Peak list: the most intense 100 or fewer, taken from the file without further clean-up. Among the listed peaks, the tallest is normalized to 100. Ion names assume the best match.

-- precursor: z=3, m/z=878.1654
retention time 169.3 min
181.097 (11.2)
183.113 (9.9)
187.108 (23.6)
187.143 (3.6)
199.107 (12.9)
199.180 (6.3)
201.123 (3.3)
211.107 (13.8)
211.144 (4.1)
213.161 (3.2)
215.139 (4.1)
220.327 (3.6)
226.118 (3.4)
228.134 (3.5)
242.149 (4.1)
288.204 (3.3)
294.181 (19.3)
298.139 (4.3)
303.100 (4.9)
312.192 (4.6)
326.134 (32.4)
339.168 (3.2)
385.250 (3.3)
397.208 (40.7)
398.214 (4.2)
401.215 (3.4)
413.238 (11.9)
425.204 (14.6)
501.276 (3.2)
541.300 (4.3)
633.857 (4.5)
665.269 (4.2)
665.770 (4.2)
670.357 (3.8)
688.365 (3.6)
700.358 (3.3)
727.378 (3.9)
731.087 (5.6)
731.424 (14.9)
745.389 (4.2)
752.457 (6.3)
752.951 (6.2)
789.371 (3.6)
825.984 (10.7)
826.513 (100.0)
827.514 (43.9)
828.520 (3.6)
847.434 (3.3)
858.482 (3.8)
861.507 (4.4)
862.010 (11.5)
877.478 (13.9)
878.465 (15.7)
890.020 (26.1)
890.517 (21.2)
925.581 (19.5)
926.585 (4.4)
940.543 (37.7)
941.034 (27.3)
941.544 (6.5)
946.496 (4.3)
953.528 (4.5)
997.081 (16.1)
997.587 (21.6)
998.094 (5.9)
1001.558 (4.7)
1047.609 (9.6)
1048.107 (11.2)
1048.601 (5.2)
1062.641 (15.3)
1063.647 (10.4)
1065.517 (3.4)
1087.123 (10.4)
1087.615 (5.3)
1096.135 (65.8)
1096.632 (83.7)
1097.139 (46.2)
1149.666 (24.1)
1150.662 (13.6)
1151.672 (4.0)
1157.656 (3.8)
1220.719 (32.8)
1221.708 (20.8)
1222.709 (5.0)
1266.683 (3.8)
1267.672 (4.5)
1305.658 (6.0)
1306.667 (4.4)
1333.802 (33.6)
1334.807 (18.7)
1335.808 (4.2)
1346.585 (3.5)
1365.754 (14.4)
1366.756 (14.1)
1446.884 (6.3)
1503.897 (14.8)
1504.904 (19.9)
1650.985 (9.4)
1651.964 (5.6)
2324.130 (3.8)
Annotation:
288.204	y2+ +LR
826.513	y7+
925.581	y8+ +V
1062.641	y9+ +H
1149.666	y10+ +S
1220.719	y11+ +A
1333.802	y12+ +L
1446.884	y13+ +I
1503.897	y14+ +G
752.457	y14++
1650.985	y15+ +F
825.984	y15++
861.507	y16++ +A
890.020	y17++ +G
940.543	y18++ +T
997.081	y19++ +L
1047.609	y20++ +T
1096.135	y21++ +P
228.134	b2+ +QV
1087.123	y21-H2O++
211.107	b2-NH3+
326.134	b3-NH3+
425.204	b4-NH3+
181.097	internal-PT-H2O
187.143	internal-TL-CO
199.107	internal-PT
213.161	internal-VL
215.139	internal-TL
242.149	internal-LQ
294.181	internal-PTL-H2O
312.192	internal-PTL
413.238	internal-PTLT
541.300	internal-PTLTGA
827.514	y7+ iso1
828.520	y7+ iso2
890.517	y17++ iso1
926.585	y8+ iso1
997.587	y19++ iso1
998.094	y19++ iso2
1048.107	y20++ iso1
1048.601	y20++ iso2
1063.647	y9+ iso1
1087.615	y21-H2O++ iso1
1096.632	y21++ iso1
1097.139	y21++ iso2
1150.662	y10+ iso1
1151.672	y10+ iso2
1334.807	y12+ iso1
1335.808	y12+ iso2
1504.904	y14+ iso1
Sequence: QVDVPTLTGAFGILASHVPTLQVLR
ID confidence: 99%
Alternatives: n/a
PTMs: none
Mass error: -0.2 ppm
Intensity explained: 71%
Backbone bonds with an ion: 17 of 24
From protein: ATP synthase F(1) complex subunit delta, mitochondrial (Atp5f1d, Q9D3D9)
Taxon: Mus musculus
Residues whose order the peaks leave open: Q1-V2, D3-V4, P19-V23, L24-R25

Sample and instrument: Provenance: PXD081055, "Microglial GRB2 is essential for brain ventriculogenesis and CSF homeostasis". Species sampled: Mus musculus. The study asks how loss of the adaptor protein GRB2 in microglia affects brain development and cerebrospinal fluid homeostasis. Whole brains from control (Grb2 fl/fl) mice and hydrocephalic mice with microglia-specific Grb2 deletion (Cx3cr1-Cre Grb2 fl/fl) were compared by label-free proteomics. Conditions of this sample: material: whole brain; genotype: microglia-specific Grb2 knockout (Cx3cr1-Cre Grb2 fl/fl); health: hydrocephalus. Peptides were generated by digestion with trypsin. The spectra come from Q Exactive Plus, and fragmentation was by HCD.